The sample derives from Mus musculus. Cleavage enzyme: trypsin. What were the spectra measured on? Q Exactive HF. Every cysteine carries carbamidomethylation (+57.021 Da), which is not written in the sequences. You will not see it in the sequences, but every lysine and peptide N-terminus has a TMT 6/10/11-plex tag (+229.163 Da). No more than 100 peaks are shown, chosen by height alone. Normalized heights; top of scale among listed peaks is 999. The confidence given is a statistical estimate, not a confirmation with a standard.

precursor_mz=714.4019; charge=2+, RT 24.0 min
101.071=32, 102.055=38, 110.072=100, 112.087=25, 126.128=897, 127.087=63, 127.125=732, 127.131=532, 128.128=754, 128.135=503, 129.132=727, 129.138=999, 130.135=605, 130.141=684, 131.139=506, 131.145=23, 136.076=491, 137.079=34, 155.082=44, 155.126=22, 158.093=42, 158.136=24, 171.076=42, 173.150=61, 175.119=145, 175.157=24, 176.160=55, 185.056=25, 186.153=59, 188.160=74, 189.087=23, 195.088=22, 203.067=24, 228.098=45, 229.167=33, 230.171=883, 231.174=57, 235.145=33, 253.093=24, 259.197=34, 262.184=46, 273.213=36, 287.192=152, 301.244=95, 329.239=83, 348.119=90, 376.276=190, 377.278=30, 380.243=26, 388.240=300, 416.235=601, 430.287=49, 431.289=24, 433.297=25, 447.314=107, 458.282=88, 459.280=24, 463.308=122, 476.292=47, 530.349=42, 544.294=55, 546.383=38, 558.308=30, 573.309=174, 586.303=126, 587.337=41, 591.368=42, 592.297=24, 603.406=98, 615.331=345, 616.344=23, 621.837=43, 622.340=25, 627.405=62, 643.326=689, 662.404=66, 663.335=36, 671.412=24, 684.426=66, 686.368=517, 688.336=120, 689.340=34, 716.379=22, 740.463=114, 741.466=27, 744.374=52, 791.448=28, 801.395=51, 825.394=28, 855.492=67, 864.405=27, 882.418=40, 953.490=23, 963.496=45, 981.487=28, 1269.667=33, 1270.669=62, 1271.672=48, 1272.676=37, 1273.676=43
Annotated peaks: y(1) at 376.276 | y(2) at 433.297 | y(3) at 530.349 | y(4) at 627.405 | y(5) at 684.426 | b(1) at 287.192 | b(2) at 416.235 | b(4) at 544.294 | b(5) at 615.331 | b(6) at 744.374 | b(7) at 801.395 | a(1) at 259.197 | a(2) at 388.240 | a(5) at 587.337 | a(6) at 716.379 | Imm-E at 102.055 | tag ion at 230.171 | tag reporter at 126.128 | tag reporter at 127.125 | tag reporter at 127.131 | tag reporter at 128.128 | tag reporter at 128.135 | tag reporter at 129.132 | tag reporter at 129.138 | tag reporter at 130.135 | tag reporter at 130.141 | tag reporter at 131.139 | tag reporter at 131.145 | tag ion isotope at 231.174 | y(1) isotope at 377.278
ID: GEAGAEGPPGK (99%)
Modifications: only the fixed ones
Molecular formula: C56[13C]8H104N14[15N]2O20
Mass error: +4.9 ppm
Cleavages seen: 9 of 10
Source protein: Collagen alpha-1(XI) chain (Col11a1, Q61245)
Protein positions: 1379-1389